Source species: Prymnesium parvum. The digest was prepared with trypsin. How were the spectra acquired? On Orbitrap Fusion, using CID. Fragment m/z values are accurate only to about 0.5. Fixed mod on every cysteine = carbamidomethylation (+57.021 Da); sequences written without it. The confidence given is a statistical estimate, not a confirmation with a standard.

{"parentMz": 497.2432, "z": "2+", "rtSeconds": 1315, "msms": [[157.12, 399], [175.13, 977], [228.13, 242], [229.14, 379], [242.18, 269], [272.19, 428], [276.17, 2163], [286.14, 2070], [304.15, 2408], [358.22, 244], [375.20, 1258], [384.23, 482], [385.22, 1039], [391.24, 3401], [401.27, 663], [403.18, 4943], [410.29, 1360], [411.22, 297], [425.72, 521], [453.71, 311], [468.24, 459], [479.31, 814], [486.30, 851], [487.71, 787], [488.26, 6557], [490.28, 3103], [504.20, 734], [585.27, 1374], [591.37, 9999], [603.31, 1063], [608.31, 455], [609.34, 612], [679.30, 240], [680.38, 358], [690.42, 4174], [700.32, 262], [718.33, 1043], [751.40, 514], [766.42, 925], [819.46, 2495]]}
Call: SSEVTVDTR, high, 99%
Modifications: none | Formula: C39H68N12O18 | Calculated mass: 992.4775 Da | Explained intensity: 85% | Backbone bonds with an ion: 7 of 8 | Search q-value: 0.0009 | Neutral mass: 992.472 Da | Order taken from the database: T8-R9
Ions assigned: b(2)+ or y(1)+ (175.13), y(2)+ or a(3)+ (276.17), b(3)-H2O+ (286.14), b(3)+ (304.15), a(4)+ (375.20), b(4)-H2O+ (385.22), y(3)+ (391.24), b(4)+ (403.18), y(7)++ (410.29), y(8)++ (453.71), b(5)-H2O+ (486.30), parent-H2O++ (488.26), y(4)+ (490.28), b(5)+ (504.20), b(6)-H2O+ (585.27), y(5)+ (591.37), b(6)+ (603.31), y(6)+ (690.42), b(7)-H2O+ (700.32), b(7)+ (718.33), y(7)+ (819.46)